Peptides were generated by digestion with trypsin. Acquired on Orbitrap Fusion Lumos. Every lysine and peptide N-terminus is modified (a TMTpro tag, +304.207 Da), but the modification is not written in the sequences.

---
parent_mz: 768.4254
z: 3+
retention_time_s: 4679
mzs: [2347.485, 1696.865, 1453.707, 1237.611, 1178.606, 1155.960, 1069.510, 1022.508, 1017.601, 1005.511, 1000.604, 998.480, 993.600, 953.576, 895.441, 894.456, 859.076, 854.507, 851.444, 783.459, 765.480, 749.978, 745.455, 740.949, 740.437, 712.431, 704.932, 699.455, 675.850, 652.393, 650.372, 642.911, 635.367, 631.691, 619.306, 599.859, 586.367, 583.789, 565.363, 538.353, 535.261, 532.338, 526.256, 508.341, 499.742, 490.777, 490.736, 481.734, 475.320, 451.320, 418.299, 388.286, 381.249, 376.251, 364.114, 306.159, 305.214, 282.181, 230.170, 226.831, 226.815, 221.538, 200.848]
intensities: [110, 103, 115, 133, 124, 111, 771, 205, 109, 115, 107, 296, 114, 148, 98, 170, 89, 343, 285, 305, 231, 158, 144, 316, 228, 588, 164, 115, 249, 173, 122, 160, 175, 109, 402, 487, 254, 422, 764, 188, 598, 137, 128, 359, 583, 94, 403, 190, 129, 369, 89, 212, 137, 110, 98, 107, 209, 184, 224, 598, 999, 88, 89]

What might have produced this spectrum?
ATGTSEM[+15.9949]APALVAAFGGK [0.99]

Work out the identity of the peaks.
b8	1069.510
y3	565.363
y4	712.431
y1	451.320
y2	508.341
y6	854.507
y5	783.459
b7	998.480
b6	851.444
intact tag	305.214
int. PAL	282.181
b4	635.367
y7	953.576
int. PALV	381.249
b10	1237.611
b8-CH4SO	1005.511
b1	376.251

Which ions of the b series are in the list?
b1, b4, b6, b7, b8 and b10.